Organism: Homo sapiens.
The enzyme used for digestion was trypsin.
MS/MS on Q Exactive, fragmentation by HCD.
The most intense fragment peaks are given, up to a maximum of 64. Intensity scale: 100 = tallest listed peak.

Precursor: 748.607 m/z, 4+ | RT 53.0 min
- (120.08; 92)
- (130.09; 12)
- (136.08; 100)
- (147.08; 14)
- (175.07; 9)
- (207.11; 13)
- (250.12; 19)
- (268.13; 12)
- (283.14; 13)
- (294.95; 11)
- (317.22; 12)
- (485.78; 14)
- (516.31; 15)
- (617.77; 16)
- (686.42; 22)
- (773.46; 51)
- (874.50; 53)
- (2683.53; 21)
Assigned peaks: immonium Y (136.08); immonium F (120.08); y9 (874.50); y8 (773.46); y7 (686.42); y5 (516.31); a2 (147.08); y3 (317.22); y1-NH3 (130.09); b2 (175.07)
Best hit: SSGGSGGGPLSHFYSGSPTSYFTSGLQAGLK
ID confidence: low, 60%